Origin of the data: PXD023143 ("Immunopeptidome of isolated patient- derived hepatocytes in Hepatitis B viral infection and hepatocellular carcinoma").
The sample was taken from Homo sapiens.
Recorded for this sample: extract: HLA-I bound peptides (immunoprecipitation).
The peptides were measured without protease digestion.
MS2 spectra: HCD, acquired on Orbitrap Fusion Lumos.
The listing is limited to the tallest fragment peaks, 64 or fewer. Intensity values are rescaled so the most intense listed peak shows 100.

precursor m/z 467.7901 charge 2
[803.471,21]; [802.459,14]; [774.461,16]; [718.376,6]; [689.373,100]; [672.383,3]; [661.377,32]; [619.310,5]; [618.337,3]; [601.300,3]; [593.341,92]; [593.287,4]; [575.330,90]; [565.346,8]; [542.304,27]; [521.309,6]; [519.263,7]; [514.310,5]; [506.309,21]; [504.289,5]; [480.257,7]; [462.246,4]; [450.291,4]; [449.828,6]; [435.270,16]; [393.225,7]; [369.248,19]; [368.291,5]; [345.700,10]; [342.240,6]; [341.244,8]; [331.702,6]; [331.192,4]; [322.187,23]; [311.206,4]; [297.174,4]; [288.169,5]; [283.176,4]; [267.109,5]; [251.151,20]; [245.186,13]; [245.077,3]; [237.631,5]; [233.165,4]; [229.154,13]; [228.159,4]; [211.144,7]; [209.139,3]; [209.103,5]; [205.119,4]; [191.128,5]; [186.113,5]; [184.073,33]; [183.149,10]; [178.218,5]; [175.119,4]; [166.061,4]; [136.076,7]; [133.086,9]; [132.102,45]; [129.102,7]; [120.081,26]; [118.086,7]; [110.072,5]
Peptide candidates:
1) IHALASPLL	99%
Monoisotopic mass: 933.5648 Da; Mass error: +1.0 ppm; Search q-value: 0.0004; Source protein: Stabilin-1 (STAB1, Q9NY15); Residues: 2452-2460; Taxon: Homo sapiens; Neutral mass: 933.566 Da; Order not shown by the fragments: I1-H2
Ion assignments:
- imm. H, 110.072
- y1+, 132.102
- internal PL-CO, 183.149
- internal HA, 209.103
- internal PL, 211.144
- y2+, 245.186
- b2+, 251.151
- b6-H2O++, 288.169
- b6++, 297.174
- b3+, 322.187
- y3+, 342.240
- b7++, 345.700
- internal HALA, 393.225
- b4+, 435.270
- b5+, 506.309
- a6+, 565.346
- b6-H2O+, 575.330
- b6+, 593.341
- b7-H2O+, 672.383
- b8+, 803.471